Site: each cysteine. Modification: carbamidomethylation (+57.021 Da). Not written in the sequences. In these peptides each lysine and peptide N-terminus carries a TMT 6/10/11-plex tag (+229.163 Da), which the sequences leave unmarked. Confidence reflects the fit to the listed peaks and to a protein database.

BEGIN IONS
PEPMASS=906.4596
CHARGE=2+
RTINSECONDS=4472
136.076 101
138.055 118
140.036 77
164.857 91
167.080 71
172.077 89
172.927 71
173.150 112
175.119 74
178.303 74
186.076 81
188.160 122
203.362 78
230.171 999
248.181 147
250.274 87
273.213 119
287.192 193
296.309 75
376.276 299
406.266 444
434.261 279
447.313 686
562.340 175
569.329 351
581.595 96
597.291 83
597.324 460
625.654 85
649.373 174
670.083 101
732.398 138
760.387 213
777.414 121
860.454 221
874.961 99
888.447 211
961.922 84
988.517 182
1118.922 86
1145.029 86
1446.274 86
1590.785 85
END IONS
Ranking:
1. GFYYQQM(+15.99)SDAK 0.99
Modified residues: oxidation on M7 | Chemical formula: C76[13C]8H124N16[15N]2O24S | Error: +4.5 ppm | Share of listed intensity explained: 65% | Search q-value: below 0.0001 | Observed mass: 1810.905 Da
Peak assignments:
- 136.076: Imm-Y
- 230.171: whole tag
- 287.192: b1
- 376.276: y1
- 406.266: a2
- 434.261: b2
- 447.313: y2
- 562.340: y3
- 569.329: a3
- 597.324: b3
- 649.373: y4
- 732.398: a4
- 760.387: b4
- 860.454: a5
- 888.447: b5

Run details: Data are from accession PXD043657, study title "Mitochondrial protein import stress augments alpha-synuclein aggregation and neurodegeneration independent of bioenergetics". The biological material was derived from Mus musculus. Experimental condition: material: spinal cord, Triton X-100 insoluble fraction; extract: 0.5% Triton X-100 insoluble fraction. Protease: trypsin. Mass spectrometer used: Orbitrap Fusion Lumos.